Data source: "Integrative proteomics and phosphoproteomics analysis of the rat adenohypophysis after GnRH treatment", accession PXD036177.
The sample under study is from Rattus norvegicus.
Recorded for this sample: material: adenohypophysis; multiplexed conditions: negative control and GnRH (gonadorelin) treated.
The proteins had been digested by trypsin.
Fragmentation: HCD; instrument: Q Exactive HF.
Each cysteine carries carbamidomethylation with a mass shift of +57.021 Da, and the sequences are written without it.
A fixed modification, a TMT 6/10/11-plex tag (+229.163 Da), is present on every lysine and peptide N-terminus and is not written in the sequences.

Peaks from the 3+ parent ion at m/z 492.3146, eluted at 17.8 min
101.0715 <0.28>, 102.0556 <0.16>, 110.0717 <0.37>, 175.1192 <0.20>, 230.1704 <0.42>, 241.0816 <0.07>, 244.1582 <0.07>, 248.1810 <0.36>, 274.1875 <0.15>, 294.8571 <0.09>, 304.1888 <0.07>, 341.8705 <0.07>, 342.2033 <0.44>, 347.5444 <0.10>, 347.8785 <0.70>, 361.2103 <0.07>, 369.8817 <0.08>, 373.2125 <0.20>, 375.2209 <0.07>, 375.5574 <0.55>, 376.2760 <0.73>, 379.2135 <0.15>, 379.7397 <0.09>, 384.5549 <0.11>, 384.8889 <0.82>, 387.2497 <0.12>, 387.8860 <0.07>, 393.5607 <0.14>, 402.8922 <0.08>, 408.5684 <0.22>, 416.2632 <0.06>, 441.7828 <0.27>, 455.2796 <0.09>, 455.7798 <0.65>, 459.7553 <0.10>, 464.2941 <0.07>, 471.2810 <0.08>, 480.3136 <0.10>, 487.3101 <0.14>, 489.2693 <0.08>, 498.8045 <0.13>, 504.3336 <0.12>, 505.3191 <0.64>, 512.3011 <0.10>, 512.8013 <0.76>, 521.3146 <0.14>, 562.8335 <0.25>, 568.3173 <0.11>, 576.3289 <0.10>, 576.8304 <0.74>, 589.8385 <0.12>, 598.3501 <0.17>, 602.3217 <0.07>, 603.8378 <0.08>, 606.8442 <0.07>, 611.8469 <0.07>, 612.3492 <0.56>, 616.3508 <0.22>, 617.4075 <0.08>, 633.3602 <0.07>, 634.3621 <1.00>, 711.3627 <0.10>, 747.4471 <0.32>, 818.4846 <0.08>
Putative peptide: IHHQIIQK
Reliability: 0.90
Calculated monoisotopic mass: 1473.9186 Da; Error: +2.3 ppm; Explained intensity: 17%; Cleavages seen: 5 of 7; Source protein: RNA exonuclease 4 (Rexo4, F7ESM1); Position in protein: 107-114
Identified fragments:
101.0715 <0.28> [Q immonium], 102.0556 <0.16> [n/a], 110.0717 <0.37> [H immonium], 175.1192 <0.20> [n/a], 230.1704 <0.42> [intact tag], 241.0816 <0.07> [n/a], 244.1582 <0.07> [y2-NH3++], 248.1810 <0.36> [n/a], 274.1875 <0.15> [n/a], 294.8571 <0.09> [n/a], 304.1888 <0.07> [n/a], 341.8705 <0.07> [n/a], 342.2033 <0.44> [n/a], 347.5444 <0.10> [n/a], 347.8785 <0.70> [n/a], 361.2103 <0.07> [n/a], 369.8817 <0.08> [n/a], 373.2125 <0.20> [b4++], 375.2209 <0.07> [n/a], 375.5574 <0.55> [n/a], 376.2760 <0.73> [y1+], 379.2135 <0.15> [n/a], 379.7397 <0.09> [n/a], 384.5549 <0.11> [n/a], 384.8889 <0.82> [n/a], 387.2497 <0.12> [n/a], 387.8860 <0.07> [n/a], 393.5607 <0.14> [n/a], 402.8922 <0.08> [n/a], 408.5684 <0.22> [n/a], 416.2632 <0.06> [n/a], 441.7828 <0.27> [n/a], 455.2796 <0.09> [n/a], 455.7798 <0.65> [n/a], 459.7553 <0.10> [n/a], 464.2941 <0.07> [n/a], 471.2810 <0.08> [n/a], 480.3136 <0.10> [b2+], 487.3101 <0.14> [y2-NH3+], 489.2693 <0.08> [n/a], 498.8045 <0.13> [n/a], 504.3336 <0.12> [y2+], 505.3191 <0.64> [n/a], 512.3011 <0.10> [n/a], 512.8013 <0.76> [n/a], 521.3146 <0.14> [n/a], 562.8335 <0.25> [n/a], 568.3173 <0.11> [n/a], 576.3289 <0.10> [n/a], 576.8304 <0.74> [n/a], 589.8385 <0.12> [n/a], 598.3501 <0.17> [n/a], 602.3217 <0.07> [n/a], 603.8378 <0.08> [n/a], 606.8442 <0.07> [n/a], 611.8469 <0.07> [n/a], 612.3492 <0.56> [n/a], 616.3508 <0.22> [n/a], 617.4075 <0.08> [y3+], 633.3602 <0.07> [n/a], 634.3621 <1.00> [n/a], 711.3627 <0.10> [n/a], 747.4471 <0.32> [n/a], 818.4846 <0.08> [n/a]